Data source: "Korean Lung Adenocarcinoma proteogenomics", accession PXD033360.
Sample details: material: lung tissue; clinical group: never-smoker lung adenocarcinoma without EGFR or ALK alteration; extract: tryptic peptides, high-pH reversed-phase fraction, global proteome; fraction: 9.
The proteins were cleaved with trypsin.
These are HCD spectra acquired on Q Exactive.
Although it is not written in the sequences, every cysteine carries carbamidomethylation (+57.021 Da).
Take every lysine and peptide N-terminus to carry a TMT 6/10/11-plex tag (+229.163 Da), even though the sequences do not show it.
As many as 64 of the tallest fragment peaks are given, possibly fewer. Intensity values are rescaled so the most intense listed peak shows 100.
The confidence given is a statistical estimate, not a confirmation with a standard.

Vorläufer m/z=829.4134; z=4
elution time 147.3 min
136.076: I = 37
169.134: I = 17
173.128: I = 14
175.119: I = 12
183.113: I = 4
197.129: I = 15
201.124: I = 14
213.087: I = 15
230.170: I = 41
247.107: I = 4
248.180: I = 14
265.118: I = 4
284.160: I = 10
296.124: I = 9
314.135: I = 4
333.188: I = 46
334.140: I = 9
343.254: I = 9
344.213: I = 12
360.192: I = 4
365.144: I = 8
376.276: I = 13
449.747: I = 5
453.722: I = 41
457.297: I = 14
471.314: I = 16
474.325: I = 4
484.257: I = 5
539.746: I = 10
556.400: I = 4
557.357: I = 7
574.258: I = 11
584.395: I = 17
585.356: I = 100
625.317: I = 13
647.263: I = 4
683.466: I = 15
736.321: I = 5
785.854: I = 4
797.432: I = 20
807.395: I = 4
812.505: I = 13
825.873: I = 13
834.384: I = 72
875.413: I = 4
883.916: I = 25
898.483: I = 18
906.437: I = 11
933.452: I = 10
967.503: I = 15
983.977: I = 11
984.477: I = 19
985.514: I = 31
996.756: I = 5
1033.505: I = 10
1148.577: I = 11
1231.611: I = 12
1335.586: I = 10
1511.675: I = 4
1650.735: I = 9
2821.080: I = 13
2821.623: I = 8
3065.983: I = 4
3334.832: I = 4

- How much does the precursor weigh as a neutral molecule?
  From (m/z − 1.00728) × 4 we get 3313.624 Da.

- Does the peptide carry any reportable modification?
  None.

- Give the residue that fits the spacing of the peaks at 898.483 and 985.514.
  Peak-to-peak difference 87.031; matches serine (S), residue mass 87.032.

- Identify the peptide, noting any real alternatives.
  NLQPDTSYTVTVVPVYTEGDGGRTSDTGR [high]

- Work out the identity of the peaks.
  imm Y = 136.08 | int. VP-CO = 169.13 | int. TV-CO = 173.13 | y1 = 175.12 | int. TV-H2O = 183.11 | int. VP = 197.13 | int. TV = 201.12 | int. PD = 213.09 | intact tag = 230.17 | int. YT-H2O = 247.11 | int. YT = 265.12 | int. PDT-H2O = 296.12 | int. PDT = 314.14 | y3 = 333.19 | b1 = 344.21 | int. PVY = 360.19 | y9^2 = 453.72 | b2 = 457.30 | y11^2 = 539.75 | a3 = 557.36 | b3 = 585.36 | y14^2 = 736.32 | y15^2 = 785.85 | b5 = 797.43 | y16-NH3^2 = 825.87 | y16^2 = 834.38 | y17^2 = 883.92 | b6 = 898.48 | y9 = 906.44 | y18^2 = 933.45 | b7-H2O = 967.50 | y19^2 = 983.98 | y19^2+i = 984.48 | b7 = 985.51 | y20^2 = 1033.51 | b8 = 1148.58 | b9-H2O = 1231.61 | y16-NH3 = 1650.74

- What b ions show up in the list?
  b1, b2, b3, b5, b6, b7 and b8.

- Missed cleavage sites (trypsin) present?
  Cleavage was missed after R23, for a total of 1.

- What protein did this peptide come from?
  Collagen alpha-1(XII) chain (COL12A1, Q99715), residues 1902 to 1930.